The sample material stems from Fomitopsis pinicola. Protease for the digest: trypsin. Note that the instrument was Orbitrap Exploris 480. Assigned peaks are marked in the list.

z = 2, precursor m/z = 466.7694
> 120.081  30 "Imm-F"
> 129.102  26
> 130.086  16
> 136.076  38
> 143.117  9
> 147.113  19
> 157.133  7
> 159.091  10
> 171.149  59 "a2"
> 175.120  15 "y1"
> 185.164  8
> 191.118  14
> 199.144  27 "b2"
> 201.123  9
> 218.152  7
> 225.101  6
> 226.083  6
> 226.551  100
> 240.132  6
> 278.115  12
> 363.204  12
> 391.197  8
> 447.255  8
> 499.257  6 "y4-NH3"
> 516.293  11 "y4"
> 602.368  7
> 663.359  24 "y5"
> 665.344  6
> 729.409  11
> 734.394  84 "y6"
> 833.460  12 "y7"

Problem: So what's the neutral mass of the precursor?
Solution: 931.524 Da, the result of (m/z minus 1.00728) times 2.

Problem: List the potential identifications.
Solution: VVAFNLNR
Confidence in the match: 99%
Close rivals: -

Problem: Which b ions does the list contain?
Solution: b2.

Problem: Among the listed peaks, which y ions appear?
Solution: y1, y4, y5, y6 and y7.

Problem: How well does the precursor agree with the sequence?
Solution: Calculation gives m/z 466.7693, hence an error of +0.3 ppm.

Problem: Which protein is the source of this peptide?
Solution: Ribonucleoside-diphosphate reductase (DAEQUDRAFT_678843, A0A165LDP2, Daedalea quercina), residues 467 to 474; number of other genes with the same peptide: 1.